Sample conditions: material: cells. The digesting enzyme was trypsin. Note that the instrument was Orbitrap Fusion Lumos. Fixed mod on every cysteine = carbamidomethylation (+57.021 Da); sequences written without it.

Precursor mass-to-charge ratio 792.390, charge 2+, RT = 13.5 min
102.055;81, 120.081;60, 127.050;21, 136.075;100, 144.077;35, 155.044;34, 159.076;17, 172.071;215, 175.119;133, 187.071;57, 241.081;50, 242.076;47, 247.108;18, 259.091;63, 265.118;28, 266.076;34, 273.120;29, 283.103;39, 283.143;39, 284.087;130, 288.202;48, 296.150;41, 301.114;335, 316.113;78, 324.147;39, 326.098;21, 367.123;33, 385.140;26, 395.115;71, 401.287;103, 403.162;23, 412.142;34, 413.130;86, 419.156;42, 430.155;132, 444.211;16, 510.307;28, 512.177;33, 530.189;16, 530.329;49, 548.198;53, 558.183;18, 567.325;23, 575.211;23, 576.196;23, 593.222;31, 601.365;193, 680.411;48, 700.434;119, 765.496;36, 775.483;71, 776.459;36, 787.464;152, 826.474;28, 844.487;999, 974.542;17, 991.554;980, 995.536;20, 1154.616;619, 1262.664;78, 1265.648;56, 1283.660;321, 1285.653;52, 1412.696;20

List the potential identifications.
NGEEYFGSVAEIIR
Confidence: 99%

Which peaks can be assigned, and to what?
imm E	102.055
imm F	120.081
imm Y	136.075
a2	144.077
b2-17	155.044
int GE-28	159.076
b2	172.071
y1	175.119
int GE	187.071
int EE-18	241.081
int EE	259.091
a3	273.120
b3-18	283.103
b3-17	284.087
y2	288.202
b3	301.114
int GEE	316.113
y3	401.287
b4-18	412.142
b4-17	413.130
b4	430.155
y4	530.329
b5-18	575.211
b5-17	576.196
b5	593.222
y5	601.365
y6	700.434
y7	787.464
y8-18	826.474
y8	844.487
y9	991.554
y10	1154.616
y11-18	1265.648
y11	1283.660
y12	1412.696

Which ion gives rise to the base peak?
You are looking at y8 at m/z 844.487, which corresponds to the last 8 residues (GSVAEIIR), charge 1+.

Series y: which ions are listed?
y1, y2, y3, y4, y5, y6, y7, y8, y9, y10, y11 and y12.